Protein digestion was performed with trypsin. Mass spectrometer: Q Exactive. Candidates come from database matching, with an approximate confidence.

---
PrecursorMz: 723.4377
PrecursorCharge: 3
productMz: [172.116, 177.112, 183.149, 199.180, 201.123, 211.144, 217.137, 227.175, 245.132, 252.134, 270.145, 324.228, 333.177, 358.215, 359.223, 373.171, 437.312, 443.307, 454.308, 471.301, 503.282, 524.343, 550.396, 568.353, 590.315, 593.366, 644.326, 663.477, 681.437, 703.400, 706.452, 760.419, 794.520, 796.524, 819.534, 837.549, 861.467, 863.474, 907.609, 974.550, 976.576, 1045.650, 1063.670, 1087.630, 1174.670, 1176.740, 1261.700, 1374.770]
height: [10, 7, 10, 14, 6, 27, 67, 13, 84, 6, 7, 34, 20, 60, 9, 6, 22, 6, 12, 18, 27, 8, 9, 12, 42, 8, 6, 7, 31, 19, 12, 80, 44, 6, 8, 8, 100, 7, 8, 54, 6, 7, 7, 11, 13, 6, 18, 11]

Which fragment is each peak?
y3	333.18
y5	503.28
y6	590.32
y7	703.40
y8	760.42
y9	861.47
y10	974.55
y11	1087.63
y12	1174.67
y13	1261.70
b2	245.13
b3	358.22
b4	471.30
b5	568.35
b6	681.44
b7	794.52
b8	907.61
y2-NH3	201.12
b11-H2O	1176.74
a2	217.14
a4	443.31
int. LP-CO	183.15
int. LI-CO	199.18
int. LP	211.14
int. LI	227.18
int. ILP	324.23
int. SGLD	373.17
int. LILP	437.31
int. PLIIS	524.34

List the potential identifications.
MLILPLIISSLITGLSGLDAK
How sure: firm

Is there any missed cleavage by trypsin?
Zero.

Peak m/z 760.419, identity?
The ion at m/z 760.419 is y8, corresponding to the last 8 residues (GLSGLDAK), charge 1+.

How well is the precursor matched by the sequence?
Theoretical m/z = 723.4373, thus error = +0.5 ppm.